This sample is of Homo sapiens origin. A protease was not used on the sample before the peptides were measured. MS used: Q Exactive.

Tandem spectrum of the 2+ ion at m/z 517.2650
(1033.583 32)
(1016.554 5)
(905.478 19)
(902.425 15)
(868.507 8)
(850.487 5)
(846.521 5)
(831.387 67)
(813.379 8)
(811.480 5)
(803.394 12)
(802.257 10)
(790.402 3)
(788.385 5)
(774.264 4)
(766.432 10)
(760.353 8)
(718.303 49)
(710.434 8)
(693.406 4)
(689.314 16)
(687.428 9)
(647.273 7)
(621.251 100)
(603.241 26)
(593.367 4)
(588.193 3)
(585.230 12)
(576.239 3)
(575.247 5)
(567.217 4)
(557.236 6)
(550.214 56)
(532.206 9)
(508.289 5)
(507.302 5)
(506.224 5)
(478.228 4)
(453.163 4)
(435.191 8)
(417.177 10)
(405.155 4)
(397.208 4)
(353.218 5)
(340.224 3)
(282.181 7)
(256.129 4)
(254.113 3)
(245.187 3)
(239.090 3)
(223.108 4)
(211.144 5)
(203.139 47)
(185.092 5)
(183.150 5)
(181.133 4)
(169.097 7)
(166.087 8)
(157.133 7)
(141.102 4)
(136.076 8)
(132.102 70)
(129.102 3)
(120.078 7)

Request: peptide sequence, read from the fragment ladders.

The neutral mass of the precursor (m/z 517.2650, 2+) is 1032.515 Da.

The b series is read from the N-terminus and starts from a proton (1.007):
b2 169.097: +168.090 = a gap that fits A + P (order open)
b3 256.129: +87.032 = S
b5 506.224: +250.095 = a gap that fits C + F, or S + Y (order open)
b6 621.251: +115.027 = D
b7 718.303: +97.052 = P
b8 831.387: +113.084 = L/I
b9 902.425: +71.038 = A
From the final b ion to the full peptide (MH+, water subtracted): 113.09 = L/I

These steps get as far as <gap 168.090>S<gap 250.095>DPLAL, leaving the gaps open. Each L may be isoleucine.

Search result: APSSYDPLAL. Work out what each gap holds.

AP weighs 168.090, for the gap of 168.090.
SY weighs 250.095, for the gap of 250.095.
Whole peptide: calculated 1032.513 Da, measured 1032.515.

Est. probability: 0.99
Ions assigned: 132.10 y1, 203.14 y2, 169.10 b2, 256.13 b3, 506.22 b5, 621.25 b6, 718.30 b7, 831.39 b8, 902.43 b9, 603.24 b6-H2O, 813.38 b8-H2O, 141.10 a2, 478.23 a5, 803.39 a8, 183.15 int(PL-CO), 185.09 int(PS), 211.14 int(PL), 282.18 int(PLA), 397.21 int(DPLA), 453.16 int(SSYD), 550.21 int(PSSYD), 136.08 immonium Y